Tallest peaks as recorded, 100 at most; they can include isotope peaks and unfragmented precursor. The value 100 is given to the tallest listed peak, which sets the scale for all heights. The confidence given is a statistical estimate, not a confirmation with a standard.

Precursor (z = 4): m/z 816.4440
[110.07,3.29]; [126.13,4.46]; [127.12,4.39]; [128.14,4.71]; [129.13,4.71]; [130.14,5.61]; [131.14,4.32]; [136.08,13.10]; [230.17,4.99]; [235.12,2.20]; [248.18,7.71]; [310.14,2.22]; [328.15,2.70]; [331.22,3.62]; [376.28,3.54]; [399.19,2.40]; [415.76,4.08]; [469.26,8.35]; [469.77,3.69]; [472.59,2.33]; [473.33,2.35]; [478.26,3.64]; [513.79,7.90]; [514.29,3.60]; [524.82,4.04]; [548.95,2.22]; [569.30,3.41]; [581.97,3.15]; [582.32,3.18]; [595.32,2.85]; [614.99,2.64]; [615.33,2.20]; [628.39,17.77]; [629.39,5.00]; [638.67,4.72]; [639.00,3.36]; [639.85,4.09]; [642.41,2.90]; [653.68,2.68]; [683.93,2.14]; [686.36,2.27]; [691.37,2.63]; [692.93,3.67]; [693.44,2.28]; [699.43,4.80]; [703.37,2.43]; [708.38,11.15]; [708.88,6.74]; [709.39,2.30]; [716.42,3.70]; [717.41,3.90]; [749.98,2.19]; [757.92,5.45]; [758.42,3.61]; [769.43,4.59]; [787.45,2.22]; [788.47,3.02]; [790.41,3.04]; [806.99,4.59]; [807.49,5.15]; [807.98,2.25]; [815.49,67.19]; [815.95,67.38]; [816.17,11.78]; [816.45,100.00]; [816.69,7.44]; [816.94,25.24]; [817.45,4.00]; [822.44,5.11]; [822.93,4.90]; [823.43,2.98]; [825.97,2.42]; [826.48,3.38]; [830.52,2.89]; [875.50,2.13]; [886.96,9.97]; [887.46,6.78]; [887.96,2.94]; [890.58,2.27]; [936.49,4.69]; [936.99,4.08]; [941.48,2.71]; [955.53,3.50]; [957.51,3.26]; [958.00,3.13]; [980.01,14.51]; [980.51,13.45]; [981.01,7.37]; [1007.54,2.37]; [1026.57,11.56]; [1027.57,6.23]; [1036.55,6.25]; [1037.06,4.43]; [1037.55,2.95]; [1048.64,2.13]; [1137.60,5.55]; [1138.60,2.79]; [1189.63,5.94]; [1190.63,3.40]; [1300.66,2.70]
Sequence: [+229.1629]-K[+229.1629]TC[+57.0215]EEHQLC[+57.0215]VVAVLPHILDTGATGR
Probability: 90%
Modified residues: a TMT 6/10/11-plex tag on the N-terminus, a TMT 6/10/11-plex tag on K1, carbamidomethylation on C3 and carbamidomethylation on C9
Molecular formula: C135[13C]8H238N38[15N]2O42S2
Calculated mass: 3261.7368 Da
Precursor mass error: +3.1 ppm
Backbone bonds with an ion: 7 of 24
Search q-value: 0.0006
Stretches of unproven order: K1-Q7, L8-C9, V13-L14, P15-I17, L18-R25
Fragment ions:
110.07 → imm H
126.13 → reporter
127.12 → reporter
128.14 → reporter
129.13 → reporter
130.14 → reporter
131.14 → reporter
230.17 → tag ion
548.95 → b9^3
569.30 → y11^2
581.97 → b10^3
614.99 → b11^3
615.33 → b11^3 isotope
638.67 → b12^3
639.00 → b12^3 isotope
686.36 → b7^2
790.41 → y8
816.45 → prec^4
957.51 → b12^2
958.00 → b12^2 isotope
1137.60 → y11
1138.60 → y11 isotope

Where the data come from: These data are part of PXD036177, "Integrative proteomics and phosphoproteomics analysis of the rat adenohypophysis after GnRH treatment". The sample comes from Rattus norvegicus. Recorded for this sample: material: adenohypophysis; multiplexed conditions: negative control and GnRH (gonadorelin) treated. Digest: trypsin. Peptides were fragmented with HCD and the spectra were recorded on Q Exactive HF.